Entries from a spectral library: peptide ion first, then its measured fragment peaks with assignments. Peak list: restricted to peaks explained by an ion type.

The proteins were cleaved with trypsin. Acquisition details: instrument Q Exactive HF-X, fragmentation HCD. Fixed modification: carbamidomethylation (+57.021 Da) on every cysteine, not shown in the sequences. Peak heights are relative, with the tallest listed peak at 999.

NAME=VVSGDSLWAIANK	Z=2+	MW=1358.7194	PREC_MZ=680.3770
129.104,"85" y1-H2O
130.088,"37" y1-NH3
147.115,"86" y1
159.094,"42" imm W
171.152,"999" a2
199.147,"448" b2
261.160,"66" y2
286.179,"32" b3
332.198,"160" y3
445.283,"91" y4
516.323,"125" y5
702.404,"132" y6
815.490,"37" y7
902.525,"55" y8
1017.549,"29" y9
1074.574,"69" y10
1161.606,"431" y11
How sure: 0.99

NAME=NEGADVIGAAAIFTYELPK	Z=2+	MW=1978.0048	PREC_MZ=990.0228
120.082,"220" imm F
129.104,"110" y1-H2O
147.114,"116" y1
216.101,"91" a2
226.085,"91" b2-H2O
244.096,"492" b2
244.169,"324" y2
301.117,"261" b3
343.165,"118" int. GADV
355.126,"109" b4-NH3
372.155,"145" b4
469.172,"131" b5-H2O
470.160,"207" b5-NH3
487.184,"410" b5
541.238,"113" int. FTYE
558.256,"158" a6
568.241,"135" b6-H2O
569.221,"234" b6-NH3
586.253,"336" b6
682.307,"129" b7-NH3
750.409,"126" y6
897.481,"207" y7
1010.577,"164" y8
1081.608,"242" y9
1152.645,"288" y10
1223.686,"129" y11
1280.705,"999" y12
1393.791,"503" y13
1607.877,"92" y15
How sure: 0.99

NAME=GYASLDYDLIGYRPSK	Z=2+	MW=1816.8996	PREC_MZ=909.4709
136.078,"392" imm Y
193.100,"511" a2
221.095,"655" b2
292.133,"461" b3
331.202,"250" y3
361.156,"238" b4-H2O
379.166,"254" b4
474.245,"155" b5-H2O
487.304,"281" y4
650.374,"139" y5
707.394,"999" y6
763.908,"148" y13^2
764.410,"196" y13^2 13C
799.427,"161" y14^2
799.927,"177" y14^2 13C
820.479,"449" y7
933.565,"365" y8
1048.593,"400" y9
1211.657,"398" y10
1326.687,"578" y11
1439.765,"161" y12
1526.796,"183" y13
How sure: 0.99